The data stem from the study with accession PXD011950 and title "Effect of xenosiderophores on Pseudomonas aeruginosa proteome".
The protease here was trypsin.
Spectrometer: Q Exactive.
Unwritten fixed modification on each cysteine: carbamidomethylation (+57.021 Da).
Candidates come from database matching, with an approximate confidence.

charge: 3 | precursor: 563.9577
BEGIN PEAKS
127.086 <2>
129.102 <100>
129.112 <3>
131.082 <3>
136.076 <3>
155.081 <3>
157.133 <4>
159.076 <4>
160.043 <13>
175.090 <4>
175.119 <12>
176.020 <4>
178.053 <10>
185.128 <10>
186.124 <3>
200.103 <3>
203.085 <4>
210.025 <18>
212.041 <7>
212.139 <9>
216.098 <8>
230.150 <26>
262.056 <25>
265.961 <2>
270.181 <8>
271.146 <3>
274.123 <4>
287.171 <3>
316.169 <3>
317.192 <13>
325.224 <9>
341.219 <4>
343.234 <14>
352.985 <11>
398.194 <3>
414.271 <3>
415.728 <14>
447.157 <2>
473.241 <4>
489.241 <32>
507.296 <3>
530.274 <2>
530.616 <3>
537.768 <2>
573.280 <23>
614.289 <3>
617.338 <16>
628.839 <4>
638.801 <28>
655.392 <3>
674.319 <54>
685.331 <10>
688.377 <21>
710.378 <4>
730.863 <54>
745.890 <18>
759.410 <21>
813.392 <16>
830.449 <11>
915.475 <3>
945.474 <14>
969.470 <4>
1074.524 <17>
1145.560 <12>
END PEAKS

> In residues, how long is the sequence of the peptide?
Length: 17 residues.

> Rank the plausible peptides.
1. TKLAMAEDAAAKGDAAR, probability 99%

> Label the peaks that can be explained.
- y1, 175.119
- y3, 317.192
- y5, 489.241
- y6, 617.338
- y7, 688.377
- y8, 759.410
- y9, 830.449
- y9(2+), 415.728
- y10, 945.474
- y10(2+), 473.241
- y11, 1074.524
- y11(2+), 537.768
- y12, 1145.560
- y12(2+), 573.280
- y13(2+), 638.801
- y14(2+), 674.319
- y15(2+), 730.863
- y16(3+), 530.274
- b2, 230.150
- b3, 343.234
- b4, 414.271
- b2-H2O, 212.139
- b3-H2O, 325.224
- int(LA-CO), 157.133
- int(AM-CO), 175.090
- int(LA), 185.128
- int(KG), 186.124
- int(AM), 203.085
- int(AMA), 274.123
- int(LAM), 316.169
- int(MAED), 447.157
- imm R, 129.112